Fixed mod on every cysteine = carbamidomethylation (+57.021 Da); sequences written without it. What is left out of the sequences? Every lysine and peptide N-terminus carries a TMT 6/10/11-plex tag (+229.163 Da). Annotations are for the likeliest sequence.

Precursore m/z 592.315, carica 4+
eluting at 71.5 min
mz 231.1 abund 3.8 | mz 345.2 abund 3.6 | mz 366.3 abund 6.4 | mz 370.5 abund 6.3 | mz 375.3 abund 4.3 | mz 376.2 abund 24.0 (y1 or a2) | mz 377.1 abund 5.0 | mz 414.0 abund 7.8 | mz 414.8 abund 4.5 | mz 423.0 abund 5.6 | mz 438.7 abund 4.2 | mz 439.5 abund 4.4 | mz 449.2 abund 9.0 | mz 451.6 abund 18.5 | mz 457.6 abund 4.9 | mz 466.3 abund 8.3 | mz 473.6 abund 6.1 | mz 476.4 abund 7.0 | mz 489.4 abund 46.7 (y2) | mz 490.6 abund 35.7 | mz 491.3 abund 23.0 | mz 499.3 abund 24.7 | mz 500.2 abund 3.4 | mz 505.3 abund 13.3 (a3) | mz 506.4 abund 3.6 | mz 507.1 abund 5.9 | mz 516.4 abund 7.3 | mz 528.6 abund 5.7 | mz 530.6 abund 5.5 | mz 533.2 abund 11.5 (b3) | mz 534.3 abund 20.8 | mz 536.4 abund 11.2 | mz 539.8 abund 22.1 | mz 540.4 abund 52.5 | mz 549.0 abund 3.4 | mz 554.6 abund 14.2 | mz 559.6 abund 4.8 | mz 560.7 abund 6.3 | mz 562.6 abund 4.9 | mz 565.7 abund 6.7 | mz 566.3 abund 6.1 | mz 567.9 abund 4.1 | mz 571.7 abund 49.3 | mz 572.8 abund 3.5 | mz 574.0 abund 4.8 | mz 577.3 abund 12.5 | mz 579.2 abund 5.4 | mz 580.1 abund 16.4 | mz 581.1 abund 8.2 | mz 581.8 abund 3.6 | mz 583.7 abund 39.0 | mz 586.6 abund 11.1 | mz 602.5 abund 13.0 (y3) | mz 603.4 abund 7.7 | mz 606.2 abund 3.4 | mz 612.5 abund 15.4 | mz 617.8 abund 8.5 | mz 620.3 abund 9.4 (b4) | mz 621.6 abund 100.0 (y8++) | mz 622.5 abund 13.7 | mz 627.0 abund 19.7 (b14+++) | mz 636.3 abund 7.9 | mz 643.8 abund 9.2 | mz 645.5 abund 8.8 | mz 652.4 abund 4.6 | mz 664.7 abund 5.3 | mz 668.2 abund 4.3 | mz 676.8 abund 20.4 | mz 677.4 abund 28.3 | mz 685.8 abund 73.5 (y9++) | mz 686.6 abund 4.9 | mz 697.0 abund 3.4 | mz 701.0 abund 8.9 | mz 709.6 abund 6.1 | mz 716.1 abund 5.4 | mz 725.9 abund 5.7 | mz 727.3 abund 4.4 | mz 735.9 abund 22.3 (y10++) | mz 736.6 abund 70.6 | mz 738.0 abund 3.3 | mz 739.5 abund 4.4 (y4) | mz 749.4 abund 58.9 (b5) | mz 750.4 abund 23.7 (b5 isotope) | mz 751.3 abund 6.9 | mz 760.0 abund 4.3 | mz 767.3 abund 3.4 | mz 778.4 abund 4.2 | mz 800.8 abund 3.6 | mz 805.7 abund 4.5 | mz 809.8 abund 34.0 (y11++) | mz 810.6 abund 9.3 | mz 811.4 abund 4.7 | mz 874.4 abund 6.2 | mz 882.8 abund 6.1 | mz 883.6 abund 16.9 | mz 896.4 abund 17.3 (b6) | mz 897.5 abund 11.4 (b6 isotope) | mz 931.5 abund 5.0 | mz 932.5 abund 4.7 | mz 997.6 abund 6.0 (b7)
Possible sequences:
- SSESEFTQYTTHHILK [secure]
Monoisotopic mass: 2365.2320 Da | Cleavages seen: 9 of 15 | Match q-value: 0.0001 | From protein: Protein ITPRID2 (ITPRID2, P28290) | Protein's organism: Homo sapiens | Order not shown by the fragments: S1-E3, Y9-H12, L15-K16

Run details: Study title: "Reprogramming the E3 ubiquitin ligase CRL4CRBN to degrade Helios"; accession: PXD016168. The biological source of the sample is Homo sapiens. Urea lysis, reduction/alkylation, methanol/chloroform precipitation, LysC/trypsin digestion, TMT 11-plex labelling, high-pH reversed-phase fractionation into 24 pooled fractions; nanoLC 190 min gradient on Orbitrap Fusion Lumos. Experimental condition: run type: fraction series; strain: Jurkat; material: cells; health: T-cell acute lymphoblastic leukemia cell line; time: 4 hours; tmt channels: vehicle (DMSO) x3, ALV1 1 µM, ALV2 1 µM; fraction: 10. Protein digestion was performed with trypsin. Fragment spectra were generated by CID and measured on Orbitrap Fusion Lumos. The fragment scans are low resolution (about ±0.5 m/z).